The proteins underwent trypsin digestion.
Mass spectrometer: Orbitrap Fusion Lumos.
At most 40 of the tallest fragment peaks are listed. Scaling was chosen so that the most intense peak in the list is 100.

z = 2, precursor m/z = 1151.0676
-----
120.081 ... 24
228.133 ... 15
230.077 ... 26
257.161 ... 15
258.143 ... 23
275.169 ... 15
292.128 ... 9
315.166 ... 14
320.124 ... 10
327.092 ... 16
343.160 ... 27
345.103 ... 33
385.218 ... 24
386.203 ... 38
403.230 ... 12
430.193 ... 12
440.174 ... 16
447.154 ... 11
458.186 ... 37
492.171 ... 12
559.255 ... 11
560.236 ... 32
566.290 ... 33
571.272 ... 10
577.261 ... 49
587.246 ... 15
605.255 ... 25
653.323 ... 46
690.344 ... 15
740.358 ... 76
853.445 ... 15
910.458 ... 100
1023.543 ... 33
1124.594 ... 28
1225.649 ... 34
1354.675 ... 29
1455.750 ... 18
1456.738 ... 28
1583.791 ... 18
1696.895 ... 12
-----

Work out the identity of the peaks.
y2 275.169; y3 403.230; y4 566.290; y5 653.323; y6 740.358; y7 853.445; y8 910.458; y9 1023.543; y10 1124.594; y11 1225.649; y12 1354.675; y13 1455.750; y14 1583.791; y15 1696.895; b5 492.171; b6 605.255; y2-H2O 257.161; y2-NH3 258.143; y3-H2O 385.218; y3-NH3 386.203; b6-H2O 587.246; a6 577.261; int(GGL) 228.133; int(DGG) 230.077; int(YQ) 292.128; int(DGGL) 343.160; int(DDGG) 345.103; imm. F 120.081

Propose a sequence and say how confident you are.
- FDDGGLLQTETTLGLSSYQQK (98%)

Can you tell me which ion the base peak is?
The ion observed at m/z 910.458 is y8. It represents the last 8 residues (GLSSYQQK), charge 1+.

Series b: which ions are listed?
b5 and b6.

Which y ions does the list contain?
y2, y3, y4, y5, y6, y7, y8, y9, y10, y11, y12, y13, y14 and y15.

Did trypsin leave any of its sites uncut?
Zero missed sites.